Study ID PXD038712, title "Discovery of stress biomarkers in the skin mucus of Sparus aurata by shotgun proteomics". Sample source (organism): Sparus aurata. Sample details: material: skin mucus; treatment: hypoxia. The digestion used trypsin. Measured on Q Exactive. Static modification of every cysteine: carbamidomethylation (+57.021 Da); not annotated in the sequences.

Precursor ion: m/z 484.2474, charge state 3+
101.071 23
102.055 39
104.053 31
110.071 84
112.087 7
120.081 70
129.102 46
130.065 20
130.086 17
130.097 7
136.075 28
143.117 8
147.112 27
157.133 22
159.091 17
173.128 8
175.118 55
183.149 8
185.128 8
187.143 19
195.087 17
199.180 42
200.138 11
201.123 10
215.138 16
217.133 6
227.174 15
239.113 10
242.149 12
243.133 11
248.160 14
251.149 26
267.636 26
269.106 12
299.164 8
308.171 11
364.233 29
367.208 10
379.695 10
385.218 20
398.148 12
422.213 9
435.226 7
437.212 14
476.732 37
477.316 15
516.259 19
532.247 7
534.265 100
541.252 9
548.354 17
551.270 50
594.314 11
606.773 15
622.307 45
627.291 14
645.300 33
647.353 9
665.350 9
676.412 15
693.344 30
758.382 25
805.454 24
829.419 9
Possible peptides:
1. HGLWGAALEMHTK (confidence 99%)
Chemical formula: C65H99N19O17S
Precursor error: +1.1 ppm
Explained intensity: 43%
Bonds covered: 10 of 12
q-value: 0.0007
Measured neutral mass: 1449.720 Da
Residues whose order the peaks leave open: H1-G2, W4-G5
Peaks accounted for: y1 147.112, y2 248.160, y3 385.218, y4 516.259, y5 645.300, y6 758.382, y6^2 379.695, y7 829.419, b2 195.087, b3 308.171, b5 551.270, b6 622.307, b7 693.344, y1-H2O 129.102, y1-NH3 130.086, y3-H2O 367.208, y5-H2O 627.291, a6 594.314, a7 665.350, int EMH 398.148, imm E 102.055, imm M 104.053, imm H 110.071, imm W 159.091